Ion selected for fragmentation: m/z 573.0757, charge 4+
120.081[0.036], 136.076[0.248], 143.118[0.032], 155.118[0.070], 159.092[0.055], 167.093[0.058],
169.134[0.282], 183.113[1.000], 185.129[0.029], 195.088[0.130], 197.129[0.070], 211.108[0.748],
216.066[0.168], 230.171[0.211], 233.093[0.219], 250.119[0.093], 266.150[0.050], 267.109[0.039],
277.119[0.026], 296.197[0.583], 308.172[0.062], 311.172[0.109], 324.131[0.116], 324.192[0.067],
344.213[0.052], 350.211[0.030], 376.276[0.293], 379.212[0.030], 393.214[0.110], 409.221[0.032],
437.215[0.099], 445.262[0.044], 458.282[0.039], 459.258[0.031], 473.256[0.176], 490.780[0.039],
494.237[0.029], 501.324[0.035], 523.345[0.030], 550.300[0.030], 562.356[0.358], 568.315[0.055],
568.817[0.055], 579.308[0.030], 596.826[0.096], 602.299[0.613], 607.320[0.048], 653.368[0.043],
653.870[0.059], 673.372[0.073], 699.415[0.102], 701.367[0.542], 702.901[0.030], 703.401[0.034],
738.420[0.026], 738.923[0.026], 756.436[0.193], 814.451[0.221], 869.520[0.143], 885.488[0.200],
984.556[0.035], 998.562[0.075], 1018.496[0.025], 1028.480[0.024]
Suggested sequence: [+229.1629]-NEEVLAVLGHELGHWK[+229.1629] (0.99)
Calculated monoisotopic mass: 2288.2683 Da | Mass error: +2.4 ppm | Matched intensity: 51% | Bonds covered: 15 of 15 | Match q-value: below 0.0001 | Protein: CAAX prenyl protease 1 homolog (Zmpste24, Q80W54) | Species: Mus musculus | Order not fixed by the main ion series: none
Peak assignments: b_3 (602.299); b_4 (701.367); y_2 (562.356); y_1 (376.276); b_5 (814.451); cleaved tag (230.171); b_6 (885.488); y_4 (756.436); b_2 (473.256); y_5 (869.520); internal GH (195.088); internal GHE (324.131); y_3 (699.415); internal LGHE (437.215); y_8(2+) (596.826); y_6 (998.562); a_4 (673.372); internal LGH (308.172); y_9(2+) iso1 (653.870); internal GH-28 (167.093); p-17(4+) (568.817); immonium W (159.092); y_7(2+) (568.315); b_1 (344.213); a_2 (445.262); y_9(2+) (653.368); internal HE (267.109); y_6-18(2+) (490.780); b_7 (984.556); y_10(2+) iso1 (703.401); y_3(2+) (350.211); y_7(3+) (379.212); y_10(2+) (702.901); internal LA (185.129); y_11(2+) iso1 (738.923); y_11(2+) (738.420)

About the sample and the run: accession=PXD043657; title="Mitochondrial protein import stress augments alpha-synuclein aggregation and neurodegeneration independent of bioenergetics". The sample was obtained from Mus musculus. The sample: material: spinal cord, Triton X-100 insoluble fraction; extract: 0.5% Triton X-100 insoluble fraction. The peptides result from digestion with trypsin. Spectra from Orbitrap Fusion Lumos.